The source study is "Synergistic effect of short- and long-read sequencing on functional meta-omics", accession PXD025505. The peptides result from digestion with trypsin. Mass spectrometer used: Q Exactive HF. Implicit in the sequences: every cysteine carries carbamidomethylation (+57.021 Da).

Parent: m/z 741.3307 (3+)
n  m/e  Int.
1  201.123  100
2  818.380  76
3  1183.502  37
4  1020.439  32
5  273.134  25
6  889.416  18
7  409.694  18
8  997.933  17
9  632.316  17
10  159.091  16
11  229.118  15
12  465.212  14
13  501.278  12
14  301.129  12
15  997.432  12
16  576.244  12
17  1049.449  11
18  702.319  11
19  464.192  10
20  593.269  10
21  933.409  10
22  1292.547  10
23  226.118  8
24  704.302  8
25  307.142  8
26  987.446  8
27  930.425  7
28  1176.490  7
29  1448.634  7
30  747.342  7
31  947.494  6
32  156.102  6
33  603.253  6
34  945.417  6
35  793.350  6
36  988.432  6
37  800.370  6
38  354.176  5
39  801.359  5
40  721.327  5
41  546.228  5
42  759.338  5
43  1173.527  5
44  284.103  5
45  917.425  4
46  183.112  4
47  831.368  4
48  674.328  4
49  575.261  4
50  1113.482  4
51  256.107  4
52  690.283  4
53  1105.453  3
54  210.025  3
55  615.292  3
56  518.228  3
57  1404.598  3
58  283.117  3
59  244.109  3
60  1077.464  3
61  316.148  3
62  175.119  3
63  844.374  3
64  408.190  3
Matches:
* DISGYTHGVGWCAPQQGTCK: secure
Chemical formula: C94H140N28O31S2 | Theoretical neutral mass: 2220.9681 Da | Mass error: +1.0 ppm | Intensity explained: 62% | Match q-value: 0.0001 | Measured neutral mass: 2220.970 Da | Stretches of unproven order: D1-I2, G4-T6, C19-K20
Peak identities: 201.123: a2+ | 818.380: y7+ | 889.416: y8+ | 409.694: y7++ | 997.933: y18++ 13C | 159.091: imm. W | 229.118: b2+ | 465.212: y4+ | 997.432: y18++ | 576.244: y5-NH3+ | 1049.449: y9+ | 593.269: y5+ | 1292.547: y11+ | 226.118: int PQ | 704.302: y6-NH3+ | 307.142: y2+ | 987.446: b10+ | 930.425: b9+ | 1448.634: y13+ | 793.350: y14++ | 988.432: y18-H2O++ | 800.370: y7-H2O+ | 354.176: int PQQ | 801.359: y7-NH3+ | 721.327: y6+ | 1173.527: b11+ | 831.368: b8+ | 575.261: y5-H2O+ | 518.228: b5-H2O+ | 1404.598: b13+ | 244.109: int GW | 316.148: b3+ | 408.190: y3+
Another precursor seems to contribute: NWYSDADMPASAR (2+), giving 175.119: y1+ | 301.129: b2+ | 464.192: b3+ | 501.278: y5+ | 632.316: y6+ | 747.342: y7+ | 933.409: y9+ | 1020.439: y10+ | 1183.502: y11+